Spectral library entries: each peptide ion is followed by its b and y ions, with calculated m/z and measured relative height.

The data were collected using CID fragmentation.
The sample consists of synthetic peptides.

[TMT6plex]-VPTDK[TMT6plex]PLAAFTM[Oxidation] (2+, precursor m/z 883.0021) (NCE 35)
- 267.101;2% = y2
- 329.239;45% = b1
- 414.169;2% = y3
- 485.206;1% = y4
- 527.339;2% = b3
- 548.842;1% = b6++
- 556.244;1% = y5
- 605.384;16% = b7++
- 640.903;44% = b8++
- 642.366;100% = b4
- 676.421;43% = b9++
- 718.886;17% = y11++
- 749.955;62% = b10++
- 766.380;8% = y7
- 800.479;55% = b11++
- 999.624;16% = b5
- 1123.638;57% = y8
- 1209.761;6% = b7
- 1238.665;2% = y9
- 1280.798;8% = b8
- 1351.835;7% = b9
- 1436.766;56% = y11
- 1498.903;4% = b10

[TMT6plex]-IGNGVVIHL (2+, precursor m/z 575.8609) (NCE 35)
- 269.161;29% = y2
- 343.254;1% = b1
- 382.245;10% = y3
- 481.313;3% = y4
- 510.314;63% = b8++
- 514.319;1% = b3
- 670.409;16% = b5
- 769.477;51% = b6
- 808.468;2% = y8
- 882.561;100% = b7

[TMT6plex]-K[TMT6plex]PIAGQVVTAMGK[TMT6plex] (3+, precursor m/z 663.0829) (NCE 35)
- 294.218;2% = b1++
- 376.276;12% = y1
- 399.286;3% = b3++
- 433.297;47% = y2
- 434.805;10% = b4++
- 463.315;4% = b5++
- 527.345;45% = b6++
- 531.813;1% = y8++
- 560.323;1% = y9++
- 564.338;39% = y3
- 576.879;74% = b7++
- 587.428;9% = b1
- 595.842;2% = y10++
- 626.413;100% = b8++
- 635.375;37% = y4
- 652.384;8% = y11++
- 676.937;39% = b9++
- 684.481;1% = b2
- 700.910;5% = y12++
- 712.456;43% = b10++
- 736.422;46% = y5
- 777.976;31% = b11++
- 797.565;3% = b3
- 806.486;13% = b12++
- 835.491;26% = y6
- 868.602;2% = b4
- 934.559;4% = y7
- 1053.682;4% = b6
- 1152.750;3% = b7
- 1251.819;1% = b8
- 1400.813;2% = y12

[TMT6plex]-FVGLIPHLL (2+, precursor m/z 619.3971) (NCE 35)
- 377.239;1% = b1
- 382.245;3% = y3
- 476.307;1% = b2
- 479.298;43% = y4
- 497.308;66% = b7++
- 533.328;2% = b3
- 553.850;65% = b8++
- 592.382;2% = y5
- 646.413;16% = b4
- 759.497;100% = b5
- 762.487;1% = y7
- 856.549;2% = b6
- 993.608;3% = b7

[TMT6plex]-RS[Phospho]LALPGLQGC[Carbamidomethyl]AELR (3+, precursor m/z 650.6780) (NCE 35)
- 193.639;3% = b1++
- 277.138;9% = b2++
- 288.203;21% = y2
- 324.660;2% = y5++
- 333.681;14% = b3++
- 369.199;88% = b4++
- 386.271;5% = b1
- 417.246;5% = y3
- 425.741;100% = b5++
- 473.742;4% = y8++
- 488.283;4% = y4
- 502.253;9% = y9++
- 550.779;94% = y10++
- 553.270;1% = b2
- 559.320;12% = b8++
- 607.322;10% = y11++
- 623.350;47% = b9++
- 666.354;1% = b3
- 699.382;2% = y13++
- 705.335;40% = y6
- 731.876;3% = b11++
- 737.391;14% = b4
- 767.394;3% = b12++
- 782.881;13% = y14++
- 831.915;45% = b13++
- 833.393;38% = y7
- 850.475;64% = b5
- 888.457;4% = b14++
- 946.477;7% = y8
- 947.528;4% = b6
- 1003.499;11% = y9
- 1004.549;6% = b7
- 1100.552;86% = y10
- 1117.633;2% = b8
- 1213.636;7% = y11
- 1284.673;2% = y12
- 1397.757;1% = y13

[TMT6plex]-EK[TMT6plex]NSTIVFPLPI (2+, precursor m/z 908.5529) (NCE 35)
- 359.213;1% = b1
- 439.292;9% = y4
- 566.342;19% = b6++
- 586.360;12% = y5
- 615.877;53% = b7++
- 689.411;100% = b8++
- 716.471;4% = b2
- 729.450;4% = y11++
- 737.937;11% = b9++
- 798.512;1% = y7
- 843.006;15% = b11++
- 1131.677;8% = b6
- 1230.746;17% = b7
- 1377.814;18% = b8
- 1474.867;1% = b9
- 1587.951;3% = b10

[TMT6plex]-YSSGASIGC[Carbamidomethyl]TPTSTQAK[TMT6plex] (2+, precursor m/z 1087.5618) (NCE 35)
- 376.276;16% = y1
- 393.234;11% = b1
- 447.313;15% = y2
- 480.266;10% = b2
- 567.298;10% = b3
- 575.371;10% = y3
- 624.319;18% = b4
- 676.419;14% = y4
- 695.356;34% = b5
- 696.871;1% = y11++
- 763.451;17% = y5
- 782.388;56% = b6
- 804.417;1% = y14++
- 864.499;5% = y6
- 891.449;1% = y16++
- 895.472;40% = b7
- 952.494;20% = b8
- 961.552;100% = y7
- 1062.599;27% = y8
- 1112.524;24% = b9
- 1213.572;42% = b10
- 1222.630;15% = y9
- 1279.651;94% = y10
- 1392.735;21% = y11
- 1411.672;8% = b12
- 1479.767;25% = y12
- 1498.704;5% = b13
- 1550.805;5% = y13
- 1599.752;5% = b14
- 1607.826;11% = y14
- 1694.858;9% = y15
- 1727.811;7% = b15
- 1781.890;16% = y16
- 1798.848;9% = b16

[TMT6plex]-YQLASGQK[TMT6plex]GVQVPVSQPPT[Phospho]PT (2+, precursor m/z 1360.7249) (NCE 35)
- 495.185;5% = y4
- 521.292;5% = b2
- 592.238;46% = y5
- 634.376;1% = b3
- 705.413;2% = b4
- 720.296;2% = y6
- 745.940;2% = b10++
- 792.445;3% = b5
- 807.328;4% = y7
- 809.969;8% = b11++
- 859.504;16% = b12++
- 906.397;9% = y8
- 957.564;15% = b14++
- 1001.080;4% = b15++
- 1003.450;16% = y9
- 1065.110;100% = b16++
- 1102.518;1% = y10
- 1113.636;18% = b17++
- 1162.162;1% = b18++
- 1164.612;1% = y20++
- 1230.577;7% = y11
- 1252.669;8% = b19++
- 1301.196;7% = b20++
- 1329.645;9% = y12
- 1334.783;15% = b8
- 1391.805;3% = b9
- 1490.873;20% = b10
- 1618.932;24% = b11
- 1718.000;99% = b12
- 1914.121;20% = b14
- 1929.004;1% = y16

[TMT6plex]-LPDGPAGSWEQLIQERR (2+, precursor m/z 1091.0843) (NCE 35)
- 343.254;3% = b1
- 555.334;22% = b3
- 701.405;2% = y5
- 814.489;100% = y6
- 919.961;5% = y16++
- 924.499;1% = b8
- 942.548;4% = y7
- 1004.029;7% = b16++
- 1239.621;3% = b10
- 1626.835;15% = y14
- 1850.949;2% = b15

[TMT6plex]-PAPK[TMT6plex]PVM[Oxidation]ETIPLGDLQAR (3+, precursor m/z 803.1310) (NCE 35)
- 398.260;14% = b2
- 426.789;14% = b4++
- 487.299;50% = y4
- 524.850;21% = b6++
- 659.347;14% = y6
- 662.889;14% = b8++
- 713.412;29% = b9++
- 729.885;7% = y13++
- 769.954;79% = b10++
- 772.431;7% = y7
- 852.571;7% = b4
- 869.484;100% = y8
- 961.047;50% = b14++
- 982.568;7% = y9
- 1005.566;29% = y16++
- 1083.616;14% = y10

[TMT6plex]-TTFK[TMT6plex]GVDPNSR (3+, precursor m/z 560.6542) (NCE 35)
- 468.800;2% = b4++
- 473.247;59% = y4
- 546.845;3% = b6++
- 551.314;1% = y8++
- 604.358;100% = b7++
- 709.906;2% = b9++
- 744.363;1% = y7
- 753.422;2% = b10++